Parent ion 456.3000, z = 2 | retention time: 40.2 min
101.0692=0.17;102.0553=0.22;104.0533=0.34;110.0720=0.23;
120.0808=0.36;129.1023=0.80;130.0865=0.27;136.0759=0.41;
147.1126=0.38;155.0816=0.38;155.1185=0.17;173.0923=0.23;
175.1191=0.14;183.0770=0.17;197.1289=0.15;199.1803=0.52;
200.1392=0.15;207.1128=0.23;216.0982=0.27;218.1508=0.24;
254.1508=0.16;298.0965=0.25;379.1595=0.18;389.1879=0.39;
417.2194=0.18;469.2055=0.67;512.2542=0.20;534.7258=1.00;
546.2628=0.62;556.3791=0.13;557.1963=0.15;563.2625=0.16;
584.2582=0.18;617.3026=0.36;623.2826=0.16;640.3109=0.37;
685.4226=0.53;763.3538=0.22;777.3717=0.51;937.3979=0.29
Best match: LIELAKPK
Confidence: strong, 90%
Mods: none; Formula: C43H78N10O11; Calculated mass: 910.5852 Da; Bond coverage: 3 of 7; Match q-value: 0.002; Protein: CG6332 protein (Theg, Q9VD59); Position in protein: 344-351; Species: Drosophila melanogaster; Measured neutral mass: 910.585 Da
Ions assigned: 129.1023 -> y1-H2O | 685.4226 -> y6 | 199.1803 -> a2 | 147.1126 -> y1 | 130.0865 -> y1-NH3 | 102.0553 -> Imm-E | 556.3791 -> y5
Further peaks fit a co-eluting peptide: EAVMC(+57.02)HQMYAK (3+, m/z 456.53): 218.1508 -> y2 | 512.2542 -> y4 | 640.3109 -> y5 | 777.3717 -> y6 | 937.3979 -> y7

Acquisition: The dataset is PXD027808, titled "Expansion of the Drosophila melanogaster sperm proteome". Sampled organism(s): Drosophila melanogaster. Recorded for this sample: strain: w1118; material: sperm from seminal vesicles; time: 7 days old; medium: cornmeal medium. Digestion of the proteins employed trypsin. Mass spectrometer: Q Exactive.